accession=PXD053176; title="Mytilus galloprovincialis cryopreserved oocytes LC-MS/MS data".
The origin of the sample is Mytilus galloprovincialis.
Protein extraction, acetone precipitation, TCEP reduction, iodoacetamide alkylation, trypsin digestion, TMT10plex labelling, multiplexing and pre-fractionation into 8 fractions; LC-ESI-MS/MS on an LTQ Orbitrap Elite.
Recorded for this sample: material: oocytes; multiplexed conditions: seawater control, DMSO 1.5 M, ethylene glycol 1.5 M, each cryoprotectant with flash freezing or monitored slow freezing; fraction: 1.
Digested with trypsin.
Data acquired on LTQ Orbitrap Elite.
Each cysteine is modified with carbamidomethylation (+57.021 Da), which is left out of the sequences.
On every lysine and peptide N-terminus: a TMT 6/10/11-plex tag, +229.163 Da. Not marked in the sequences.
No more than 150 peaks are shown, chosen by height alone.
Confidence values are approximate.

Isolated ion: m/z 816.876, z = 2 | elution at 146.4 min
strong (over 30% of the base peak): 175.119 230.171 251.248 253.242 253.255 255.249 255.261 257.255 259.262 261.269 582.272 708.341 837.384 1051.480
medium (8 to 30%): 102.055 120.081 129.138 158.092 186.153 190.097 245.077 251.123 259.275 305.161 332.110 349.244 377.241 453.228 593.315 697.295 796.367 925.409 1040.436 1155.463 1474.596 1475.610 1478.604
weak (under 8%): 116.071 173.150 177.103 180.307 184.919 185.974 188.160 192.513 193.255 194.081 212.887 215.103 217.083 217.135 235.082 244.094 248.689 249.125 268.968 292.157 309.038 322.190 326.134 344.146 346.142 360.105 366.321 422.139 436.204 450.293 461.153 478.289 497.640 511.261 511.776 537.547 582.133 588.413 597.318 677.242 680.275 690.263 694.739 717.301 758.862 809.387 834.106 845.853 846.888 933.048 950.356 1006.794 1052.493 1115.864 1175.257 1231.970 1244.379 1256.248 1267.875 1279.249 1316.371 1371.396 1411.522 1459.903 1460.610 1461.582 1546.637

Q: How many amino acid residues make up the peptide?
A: 11 residues long.

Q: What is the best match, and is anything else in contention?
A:
1) FTDDEVDEMFR | secure, 99%

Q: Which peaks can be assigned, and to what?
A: {"102.055": "E immonium", "120.081": "F immonium", "129.138": "reporter ion", "158.092": "y1-NH3", "175.119": "y1", "230.171": "tag ion", "305.161": "y2-NH3", "322.190": "y2", "326.134": "internal-DEV-H2O", "332.110": "internal-TDD", "344.146": "internal-DEV", "349.244": "a1", "360.105": "internal-DDE", "377.241": "b1", "436.204": "y3-NH3", "450.293": "a2", "453.228": "y3", "461.153": "internal-TDDE", "478.289": "b2", "582.272": "y4", "593.315": "b3", "680.275": "y5-NH3", "697.295": "y5", "708.341": "b4", "796.367": "y6", "809.387": "a5", "837.384": "b5", "925.409": "y7", "1040.436": "y8", "1051.480": "b7", "1155.463": "y9"}